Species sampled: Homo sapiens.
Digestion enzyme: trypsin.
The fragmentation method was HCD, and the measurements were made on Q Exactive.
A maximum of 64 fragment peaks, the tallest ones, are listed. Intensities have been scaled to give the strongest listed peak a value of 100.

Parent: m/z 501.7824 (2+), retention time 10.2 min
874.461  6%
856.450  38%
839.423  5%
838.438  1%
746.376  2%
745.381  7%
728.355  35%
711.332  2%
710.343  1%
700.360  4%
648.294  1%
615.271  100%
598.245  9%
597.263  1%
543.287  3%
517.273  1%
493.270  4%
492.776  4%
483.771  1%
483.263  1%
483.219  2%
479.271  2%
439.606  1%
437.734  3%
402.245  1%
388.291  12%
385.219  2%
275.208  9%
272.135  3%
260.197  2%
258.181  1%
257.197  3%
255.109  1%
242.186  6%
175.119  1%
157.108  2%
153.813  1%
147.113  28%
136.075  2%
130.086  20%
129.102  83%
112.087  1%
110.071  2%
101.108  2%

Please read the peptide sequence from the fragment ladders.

Precursor record: m/z 501.7824 | charge 2+ | neutral mass 1001.550 Da.

y ions, from the C-terminus, starting at water plus a proton (19.018):
y1 147.113: +128.095 = K
y2 275.208: +128.095 = K
y3 388.291: +113.083 = L/I
Mass difference, last y ion to MH+: 614.27 = an open gap

b series (read from the N-terminus; start 1.007, a proton):
b2 272.135: +271.128 = a mass that would fit D + R
b3 385.219: +113.084 = L/I
b5 615.271: +230.052 = possibly D + D
b6 728.355: +113.084 = L/I
b7 856.450: +128.095 = K
From: last b ion; to: whole peptide (MH+ - H2O); difference: 128.10 = K

These singly charged ions give only part of the sequence: [271.128]L[230.052]LKK. Leu and Ile weigh the same, so both are written L.

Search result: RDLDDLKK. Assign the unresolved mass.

271.128 = RD (calculated 271.128)
230.052 = DD (calculated 230.054)
Total: 1001.551 Da calculated, 1001.550 Da from the precursor.

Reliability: firm, 99%
Explained peaks:
y1: 147.113
y2: 275.208
y3: 388.291
b2: 272.135
b3: 385.219
b5: 615.271
b6: 728.355
b7: 856.450
y1-H2O: 129.102
y1-NH3: 130.086
y2-H2O: 257.197
y2-NH3: 258.181
b2-NH3: 255.109
b4-NH3: 483.219
b5-H2O: 597.263
b5-NH3: 598.245
b6-H2O: 710.343
b6-NH3: 711.332
b7-H2O: 838.438
b7-NH3: 839.423
a6: 700.360
parent-H2O^2: 492.776
parent-NH3^2: 493.270
int. LK: 242.186
K immonium: 101.108
R-NH3 immonium: 112.087